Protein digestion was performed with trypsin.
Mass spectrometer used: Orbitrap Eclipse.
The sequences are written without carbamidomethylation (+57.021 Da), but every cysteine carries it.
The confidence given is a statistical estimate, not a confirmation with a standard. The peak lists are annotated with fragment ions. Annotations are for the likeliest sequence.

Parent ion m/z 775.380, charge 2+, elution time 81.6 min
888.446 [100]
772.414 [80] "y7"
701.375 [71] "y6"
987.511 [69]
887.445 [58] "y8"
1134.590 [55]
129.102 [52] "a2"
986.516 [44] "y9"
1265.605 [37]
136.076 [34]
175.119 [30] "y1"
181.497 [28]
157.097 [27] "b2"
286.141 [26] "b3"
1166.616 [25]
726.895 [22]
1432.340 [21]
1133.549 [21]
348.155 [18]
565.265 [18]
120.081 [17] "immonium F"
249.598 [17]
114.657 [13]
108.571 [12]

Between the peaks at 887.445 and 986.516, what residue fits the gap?
That is a gap of 99.071, so it matches valine (V) (residue mass 99.068).

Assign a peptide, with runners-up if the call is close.
GVEMFVDAPVAQMR
Est. probability: 99%
Close rivals: none close

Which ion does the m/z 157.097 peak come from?
m/z 157.097: b2, the first 2 residues (GV), charge 1+.

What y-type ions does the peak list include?
y1, y6, y7, y8 and y9.

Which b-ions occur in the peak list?
b2 and b3.

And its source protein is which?
Arginine decarboxylase (TGME49_280700, A0A125YK43), residues 378 to 391.